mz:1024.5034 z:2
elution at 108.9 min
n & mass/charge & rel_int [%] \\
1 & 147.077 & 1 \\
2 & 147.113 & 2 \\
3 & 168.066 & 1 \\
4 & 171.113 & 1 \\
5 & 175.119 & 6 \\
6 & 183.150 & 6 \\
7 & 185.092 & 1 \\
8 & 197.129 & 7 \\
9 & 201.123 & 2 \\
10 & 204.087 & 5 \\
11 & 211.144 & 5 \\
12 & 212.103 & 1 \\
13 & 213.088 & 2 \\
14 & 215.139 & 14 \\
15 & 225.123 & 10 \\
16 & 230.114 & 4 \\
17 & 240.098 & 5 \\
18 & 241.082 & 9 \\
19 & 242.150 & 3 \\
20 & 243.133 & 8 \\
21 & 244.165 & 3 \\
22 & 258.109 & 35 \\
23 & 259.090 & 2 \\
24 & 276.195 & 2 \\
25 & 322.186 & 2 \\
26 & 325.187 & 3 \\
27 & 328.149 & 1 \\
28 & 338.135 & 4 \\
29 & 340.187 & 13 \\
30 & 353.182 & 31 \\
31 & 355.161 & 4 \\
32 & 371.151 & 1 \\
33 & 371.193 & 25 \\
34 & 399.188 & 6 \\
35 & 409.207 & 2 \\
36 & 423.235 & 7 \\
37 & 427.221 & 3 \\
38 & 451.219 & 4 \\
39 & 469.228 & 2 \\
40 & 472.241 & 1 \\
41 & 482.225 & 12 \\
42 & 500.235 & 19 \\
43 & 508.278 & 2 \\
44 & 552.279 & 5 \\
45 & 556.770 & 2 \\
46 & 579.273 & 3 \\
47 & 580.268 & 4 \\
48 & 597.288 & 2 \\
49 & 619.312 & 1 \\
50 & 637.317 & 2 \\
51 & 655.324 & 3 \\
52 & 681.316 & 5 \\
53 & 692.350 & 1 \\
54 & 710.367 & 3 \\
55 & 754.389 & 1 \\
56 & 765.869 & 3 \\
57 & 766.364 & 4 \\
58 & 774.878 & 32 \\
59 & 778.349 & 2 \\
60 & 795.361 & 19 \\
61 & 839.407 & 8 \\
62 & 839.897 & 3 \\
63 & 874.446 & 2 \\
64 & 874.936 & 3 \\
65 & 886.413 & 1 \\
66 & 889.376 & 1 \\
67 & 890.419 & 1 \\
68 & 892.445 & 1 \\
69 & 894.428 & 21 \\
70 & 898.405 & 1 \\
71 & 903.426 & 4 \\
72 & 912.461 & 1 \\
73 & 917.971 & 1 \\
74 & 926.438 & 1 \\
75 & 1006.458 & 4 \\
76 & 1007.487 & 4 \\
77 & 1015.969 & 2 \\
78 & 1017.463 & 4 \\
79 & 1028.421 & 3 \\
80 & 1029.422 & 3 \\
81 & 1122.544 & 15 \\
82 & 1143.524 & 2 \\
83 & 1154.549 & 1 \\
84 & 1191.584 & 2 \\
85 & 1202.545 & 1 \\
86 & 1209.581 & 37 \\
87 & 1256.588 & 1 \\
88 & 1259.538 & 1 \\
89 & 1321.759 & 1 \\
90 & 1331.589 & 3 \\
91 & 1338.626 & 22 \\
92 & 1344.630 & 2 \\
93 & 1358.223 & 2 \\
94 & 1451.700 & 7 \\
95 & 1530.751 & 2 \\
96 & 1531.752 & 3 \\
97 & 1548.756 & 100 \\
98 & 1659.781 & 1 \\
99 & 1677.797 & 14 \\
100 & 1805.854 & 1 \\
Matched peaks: y1 (175.119), y2 (322.186), y3 (423.235), y4 (552.279), y5 (681.316), y6 (795.361), y7 (894.428), y9 (1122.544), y10 (1209.581), y11 (1338.626), y12 (1451.700), y13 (1548.756), y13++ (774.878), y14 (1677.797), y15 (1805.854), y15++ (903.426), b2 (243.133), b3 (371.193), b4 (500.235), b5 (597.288), b6 (710.367), b7 (839.407), b8 (926.438), b10 (1154.549), y8-NH3 (1006.458), y13-H2O (1530.751), y13-H2O++ (765.869), y13-NH3++ (766.364), y14-H2O (1659.781), b2-H2O (225.123), b3-H2O (353.182), b4-H2O (482.225), b5-H2O (579.273), b5-NH3 (580.268), b6-H2O (692.350), a2 (215.139), a4 (472.241), prec-NH3++ (1015.969), int. PL-CO (183.150), int. PL (211.144), int. QE-CO (230.114), int. QE-H2O (240.098), int. Q[Deamidated]E-H2O (241.082), int. IQ (242.150), int. QE (258.109), int. Q[Deamidated]E (259.090), int. EPL (340.187), int. QEP (355.161), int. PLES (427.221), int. EPLE (469.228), y13-H2O M+1 (1531.752)
Shortlist: {"EIQEPLESVEVNQ[Deamidated]ETFR": "very likely, 95%"}
Theoretical neutral mass: 2046.9746 Da
Precursor mass error: +8.6 ppm
Explained intensity: 84%
Cleavages seen: 14 of 16
Protein match: Nestin (NES, P48681)
Species: Homo sapiens
Observed mass: 2046.992 Da
Order taken from the database: E1-I2, V9-E10

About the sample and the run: Derived from Homo sapiens. Conditions of this sample: material: glioblastoma cell line cells. Fragmentation was done with HCD.